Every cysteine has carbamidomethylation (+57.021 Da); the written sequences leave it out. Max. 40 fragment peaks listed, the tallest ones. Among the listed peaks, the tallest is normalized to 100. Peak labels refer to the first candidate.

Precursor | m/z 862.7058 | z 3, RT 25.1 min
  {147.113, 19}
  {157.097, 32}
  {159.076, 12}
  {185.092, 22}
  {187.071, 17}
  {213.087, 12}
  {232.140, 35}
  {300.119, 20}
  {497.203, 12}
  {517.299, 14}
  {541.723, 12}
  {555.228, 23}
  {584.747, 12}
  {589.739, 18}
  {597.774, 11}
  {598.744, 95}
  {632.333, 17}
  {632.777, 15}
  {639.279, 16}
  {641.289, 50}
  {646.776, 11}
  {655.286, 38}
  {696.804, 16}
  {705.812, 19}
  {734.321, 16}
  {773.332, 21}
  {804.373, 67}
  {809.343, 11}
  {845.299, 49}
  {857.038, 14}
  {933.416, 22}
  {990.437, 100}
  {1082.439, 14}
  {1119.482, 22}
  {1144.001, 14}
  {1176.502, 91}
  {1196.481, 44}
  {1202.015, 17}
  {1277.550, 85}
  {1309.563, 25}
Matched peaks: y1 = 147.11 | a2 = 157.10 | int. TG = 159.08 | b2 = 185.09 | int. GE = 187.07 | int. PD = 213.09 | b3 = 300.12 | y4 = 517.30 | b11^2 = 541.72 | b12-H2O^2 = 589.74 | b12^2 = 598.74 | y12^2 = 639.28 | b13-NH3^2 = 646.78 | b13^2 = 655.29 | b14-H2O^2 = 696.80 | b14^2 = 705.81 | b15^2 = 734.32 | y7 = 804.37 | b8 = 809.34 | prec-NH3^3 = 857.04 | y8 = 933.42 | y9 = 990.44 | b11 = 1082.44 | y10 = 1119.48 | y22^2 = 1144.00 | y11 = 1176.50 | b12 = 1196.48 | y12 = 1277.55 | b13 = 1309.56
Likeliest peptide: SPDGSVEHTGDNITGEGEGDDEQIK, very strong
Modified residues: none
Formula: C103H160N30O48
Monoisotopic mass: 2585.1001 Da
Precursor error: -1.8 ppm
Matched intensity: 77%
Measured neutral mass: 2585.096 Da
Order taken from the database: S1-P2, G4-H8, T9-D11, G19-D21, E22-I24

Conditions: The protein sample was treated with trypsin for digestion. Spectra were acquired by HCD fragmentation; the instrument was Orbitrap Exploris 480.